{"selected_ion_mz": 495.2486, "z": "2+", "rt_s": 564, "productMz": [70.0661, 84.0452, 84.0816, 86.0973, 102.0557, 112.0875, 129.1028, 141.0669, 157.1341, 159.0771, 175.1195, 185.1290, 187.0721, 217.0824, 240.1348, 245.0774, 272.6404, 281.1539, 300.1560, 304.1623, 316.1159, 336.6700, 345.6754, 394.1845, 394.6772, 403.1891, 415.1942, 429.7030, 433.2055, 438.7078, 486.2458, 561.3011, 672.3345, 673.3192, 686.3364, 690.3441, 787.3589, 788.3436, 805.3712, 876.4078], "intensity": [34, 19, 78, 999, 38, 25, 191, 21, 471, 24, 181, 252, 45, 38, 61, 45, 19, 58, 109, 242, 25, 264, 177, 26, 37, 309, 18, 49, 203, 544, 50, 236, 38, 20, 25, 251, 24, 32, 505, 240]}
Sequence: LADEKEER (near certain)
Elemental formula: C40H68N12O17
Intensity explained: 95%
Backbone bonds with an ion: 7 of 7
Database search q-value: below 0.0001
Species: Gibberella zeae
Peak identities:
| m/z | ion |
|---|---|
| 84.0452 | imm E-H2O |
| 84.0816 | imm K-NH3 |
| 86.0973 | imm L/I |
| 102.0557 | imm E |
| 112.0875 | imm R-NH3 |
| 157.1341 | a2 |
| 159.0771 | int AD-CO |
| 175.1195 | y1 |
| 185.1290 | b2 |
| 187.0721 | int AD |
| 217.0824 | int DE-CO |
| 245.0774 | int DE |
| 272.6404 | y4-NH3 2+ |
| 281.1539 | y4 2+ |
| 300.1560 | b3 |
| 304.1623 | y2 |
| 316.1159 | int ADE |
| 336.6700 | y5-H2O 2+ |
| 345.6754 | y5 2+ |
| 394.1845 | y6-H2O 2+ |
| 394.6772 | y6-NH3 2+ |
| 403.1891 | y6 2+ |
| 415.1942 | y3-H2O |
| 429.7030 | y7-H2O 2+ |
| 433.2055 | y3 |
| 438.7078 | y7 2+ |
| 486.2458 | parent-H2O 2+ |
| 561.3011 | y4 |
| 672.3345 | y5-H2O |
| 673.3192 | y5-NH3 |
| 686.3364 | b6 |
| 690.3441 | y5 |
| 787.3589 | y6-H2O |
| 788.3436 | y6-NH3 |
| 805.3712 | y6 |
| 876.4078 | y7 |

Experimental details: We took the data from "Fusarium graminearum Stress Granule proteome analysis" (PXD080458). The specimen is from Fusarium graminearum. Sample conditions: extract: stress granule-enriched fraction. For digestion, trypsin was used. These spectra were measured on Q Exactive.